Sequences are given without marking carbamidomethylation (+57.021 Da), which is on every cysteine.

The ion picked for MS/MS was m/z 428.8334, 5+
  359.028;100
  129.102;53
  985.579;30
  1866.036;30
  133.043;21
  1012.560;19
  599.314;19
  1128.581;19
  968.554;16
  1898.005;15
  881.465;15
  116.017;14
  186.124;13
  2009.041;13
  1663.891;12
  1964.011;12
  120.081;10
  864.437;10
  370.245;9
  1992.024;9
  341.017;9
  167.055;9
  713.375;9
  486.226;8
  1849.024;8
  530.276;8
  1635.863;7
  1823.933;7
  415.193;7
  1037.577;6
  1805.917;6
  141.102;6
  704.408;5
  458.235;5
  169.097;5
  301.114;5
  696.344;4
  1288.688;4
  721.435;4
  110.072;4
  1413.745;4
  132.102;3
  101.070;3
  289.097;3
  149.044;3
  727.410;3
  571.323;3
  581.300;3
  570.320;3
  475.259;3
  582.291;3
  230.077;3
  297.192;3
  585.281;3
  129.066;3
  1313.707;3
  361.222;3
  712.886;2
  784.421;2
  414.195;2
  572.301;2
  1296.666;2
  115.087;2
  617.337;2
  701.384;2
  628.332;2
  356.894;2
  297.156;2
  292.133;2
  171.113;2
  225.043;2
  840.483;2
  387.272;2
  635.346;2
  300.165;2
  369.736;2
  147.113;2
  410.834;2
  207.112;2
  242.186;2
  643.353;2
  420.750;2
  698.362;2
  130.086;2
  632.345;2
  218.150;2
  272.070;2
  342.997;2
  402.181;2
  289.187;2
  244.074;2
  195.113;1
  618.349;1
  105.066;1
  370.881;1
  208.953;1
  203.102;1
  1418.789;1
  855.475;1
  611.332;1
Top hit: GKNDAIKIGACPAKKPAQCL
Estimated confidence: confident
PTMs: only the fixed ones
Mass error: +0.6 ppm
Matched intensity: 33%
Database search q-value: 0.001
Protein match: Antileukoproteinase (Slpi, P97430)
Residues: 26-45
Taxon: Mus musculus
Precursor neutral mass: 2139.131 Da
Residues the ladder does not order: G1-K2, G9-A10, P12-A13, K15-Q18
Fragment ions: y(1) 132.102 | y(2) 292.133 | y(9) 1012.560 | y(13) 1413.745 | b(2) 186.124 | b(3) 300.165 | b(4) 415.193 | b(5) 486.226 | b(6) 599.314 | b(7) 727.410 | b(8) 840.483 | b(8)^2+ 420.750 | b(10) 968.554 | b(11) 1128.581 | b(13) 1296.666 | b(14)^2+ 712.886 | b(18) 1849.024 | b(19) 2009.041 | y(3)-H2O 402.181 | y(17)-NH3 1823.933 | b(2)-NH3 169.097 | b(6)-H2O 581.300 | b(6)-NH3 582.291 | b(19)-NH3 1992.024 | a(5) 458.235 | a(6) 571.323 | int GAC 289.097 | int PAQ 297.156 | int PAK 297.192 | int NDA 301.114 | int KIGA 370.245 | int NDAI 414.195 | imm Q 101.070 | imm C(cam) 133.043

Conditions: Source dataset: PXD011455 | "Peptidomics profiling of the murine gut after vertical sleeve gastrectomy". Organism: Mus musculus. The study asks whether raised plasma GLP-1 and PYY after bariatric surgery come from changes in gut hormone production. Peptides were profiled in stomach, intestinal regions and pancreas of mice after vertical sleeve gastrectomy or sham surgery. Which protease was used? None; the peptides were measured undigested. The data come from Q Exactive.